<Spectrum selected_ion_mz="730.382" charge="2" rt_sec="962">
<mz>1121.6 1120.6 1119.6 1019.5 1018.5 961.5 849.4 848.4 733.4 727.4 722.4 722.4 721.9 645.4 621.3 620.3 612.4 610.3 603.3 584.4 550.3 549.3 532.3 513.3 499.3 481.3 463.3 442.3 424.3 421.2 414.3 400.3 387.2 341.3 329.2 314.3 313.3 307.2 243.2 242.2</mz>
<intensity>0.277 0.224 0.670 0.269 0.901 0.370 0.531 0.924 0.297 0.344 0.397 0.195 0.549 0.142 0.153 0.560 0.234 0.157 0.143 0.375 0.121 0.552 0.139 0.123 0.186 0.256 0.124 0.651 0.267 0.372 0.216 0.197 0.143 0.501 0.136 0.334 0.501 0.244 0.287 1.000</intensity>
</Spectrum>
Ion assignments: 307.2 [y2], 421.2 [y3], 549.3 [y4], 620.3 [y5], 733.4 [y6], 848.4 [y7], 961.5 [y8], 1018.5 [y9], 1119.6 [y10], 645.4 [y12++], 242.2 [b3], 341.3 [b4], 442.3 [b5], 499.3 [b6], 612.4 [b7], 727.4 [b8], 532.3 [y4-NH3], 603.3 [y5-NH3], 424.3 [b5-H2O], 481.3 [b6-H2O], 313.3 [a4], 414.3 [a5], 550.3 [y4 isotope], 621.3 [y5 isotope], 849.4 [y7 isotope], 1019.5 [y9 isotope], 1120.6 [y10 isotope]
Leading candidate: LGAVTGLDLAQNC(+57.02)K (99%)
Elemental formula: C61H106N18O21S
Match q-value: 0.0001
Protein: Manganese transporter SMF2 (SMF2, P38778)
Residues: 112-125
Species: Saccharomyces cerevisiae
Order not shown by the fragments: L1-G2, C13-K14

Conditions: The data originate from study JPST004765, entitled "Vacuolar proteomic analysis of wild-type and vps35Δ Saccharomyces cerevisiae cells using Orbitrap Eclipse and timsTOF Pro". Source organism: Saccharomyces cerevisiae. Recorded for this sample: strain: BY4741; material: isolated vacuoles; genotype: vps35 deletion; time: stationary phase. The protease used was trypsin. Fragments were measured at unit resolution, so match them within 0.5 m/z.